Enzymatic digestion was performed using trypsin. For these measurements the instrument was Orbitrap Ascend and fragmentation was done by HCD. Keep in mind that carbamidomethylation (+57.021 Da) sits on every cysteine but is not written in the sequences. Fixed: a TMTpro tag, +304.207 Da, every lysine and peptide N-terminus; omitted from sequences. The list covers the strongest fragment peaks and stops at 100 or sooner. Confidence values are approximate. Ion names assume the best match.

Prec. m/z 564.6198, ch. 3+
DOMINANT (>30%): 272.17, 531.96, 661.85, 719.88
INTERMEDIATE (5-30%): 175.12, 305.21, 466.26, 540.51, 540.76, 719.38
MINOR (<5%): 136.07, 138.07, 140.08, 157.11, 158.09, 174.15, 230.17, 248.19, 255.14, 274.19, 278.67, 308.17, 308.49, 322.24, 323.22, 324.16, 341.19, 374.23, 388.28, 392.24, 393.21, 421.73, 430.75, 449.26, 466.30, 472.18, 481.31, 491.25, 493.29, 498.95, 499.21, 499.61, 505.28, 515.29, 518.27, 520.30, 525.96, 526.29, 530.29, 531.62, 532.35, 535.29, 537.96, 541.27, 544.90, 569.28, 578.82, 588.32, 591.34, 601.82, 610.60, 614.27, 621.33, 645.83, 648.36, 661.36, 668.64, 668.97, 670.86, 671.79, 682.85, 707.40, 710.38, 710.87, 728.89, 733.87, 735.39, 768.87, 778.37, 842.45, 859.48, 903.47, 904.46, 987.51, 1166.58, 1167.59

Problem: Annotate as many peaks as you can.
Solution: 175.12 = y1, 272.17 = y2, 392.24 = b1, 520.30 = b3, 591.34 = b4, 648.36 = b5, 735.39 = b6, 903.47 = b8, 530.29 = b9 2+, 578.82 = b10 2+, 157.11 = y1-H2O, 158.09 = y1-NH3, 255.14 = y2-NH3, 341.19 = y3-H3PO4, 535.29 = y5-H3PO4, 859.48 = y8-H3PO4, 601.82 = y13-H3PO4 2+, 661.85 = b12-H3PO4 2+, 710.38 = b13-H3PO4 2+, 707.40 = a6, 531.96 = precursor-H3PO4 3+, 305.21 = intact tag

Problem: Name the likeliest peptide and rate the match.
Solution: SAGAGSPARPPS[Phospho]PR
Assignment confidence: very high, 99%
Also possible: -

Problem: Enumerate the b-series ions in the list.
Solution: b1, b3, b4, b5, b6, b8, b9 and b10.

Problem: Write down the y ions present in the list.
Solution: y1 and y2.